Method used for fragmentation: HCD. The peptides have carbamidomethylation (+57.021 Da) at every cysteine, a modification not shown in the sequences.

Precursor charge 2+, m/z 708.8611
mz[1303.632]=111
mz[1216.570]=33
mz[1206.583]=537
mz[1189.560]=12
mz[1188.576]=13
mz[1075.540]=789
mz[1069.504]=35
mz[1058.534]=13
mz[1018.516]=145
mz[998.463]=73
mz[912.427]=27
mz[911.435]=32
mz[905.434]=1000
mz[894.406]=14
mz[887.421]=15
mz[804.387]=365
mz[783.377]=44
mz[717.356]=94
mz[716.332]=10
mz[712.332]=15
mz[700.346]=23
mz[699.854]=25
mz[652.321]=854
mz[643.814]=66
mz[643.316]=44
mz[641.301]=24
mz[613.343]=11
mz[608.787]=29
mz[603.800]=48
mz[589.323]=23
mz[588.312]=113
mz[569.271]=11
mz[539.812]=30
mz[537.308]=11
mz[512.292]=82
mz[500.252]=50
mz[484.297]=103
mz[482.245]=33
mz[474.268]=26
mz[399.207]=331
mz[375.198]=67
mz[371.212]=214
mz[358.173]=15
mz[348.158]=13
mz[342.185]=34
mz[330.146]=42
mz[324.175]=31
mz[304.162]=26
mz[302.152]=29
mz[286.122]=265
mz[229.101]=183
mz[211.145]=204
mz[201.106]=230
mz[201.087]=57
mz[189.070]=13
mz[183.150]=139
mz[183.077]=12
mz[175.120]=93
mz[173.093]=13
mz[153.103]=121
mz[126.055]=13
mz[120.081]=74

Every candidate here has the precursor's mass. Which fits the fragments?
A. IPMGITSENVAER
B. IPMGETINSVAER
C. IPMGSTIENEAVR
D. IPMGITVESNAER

IPMGITSENVAER, candidate A. The number of matched b and y ions is 19 for A, 13 for B, 13 for C and 16 for D.

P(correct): 99%
Fragment assignments: 175.120 -> y1, 304.162 -> y2, 375.198 -> y3, 474.268 -> y4, 588.312 -> y5, 717.356 -> y6, 804.387 -> y7, 905.434 -> y8, 1018.516 -> y9, 1075.540 -> y10, 1206.583 -> y11, 603.800 -> y11(2+), 1303.632 -> y12, 652.321 -> y12(2+), 211.145 -> b2, 342.185 -> b3, 399.207 -> b4, 512.292 -> b5, 613.343 -> b6, 358.173 -> y3-NH3, 887.421 -> y8-H2O, 1188.576 -> y11-H2O, 1189.560 -> y11-NH3, 643.316 -> y12-H2O(2+), 643.814 -> y12-NH3(2+), 324.175 -> b3-H2O, 183.150 -> a2, 371.212 -> a4, 484.297 -> a5, 699.854 -> parent-H2O(2+), 700.346 -> parent-NH3(2+), 173.093 -> AE-CO internal, 183.077 -> AE-H2O internal, 189.070 -> MG internal, 201.087 -> AE internal, 201.106 -> PM-CO internal, 229.101 -> PM internal, 286.122 -> PMG internal, 302.152 -> MGI internal, 500.252 -> PMGIT internal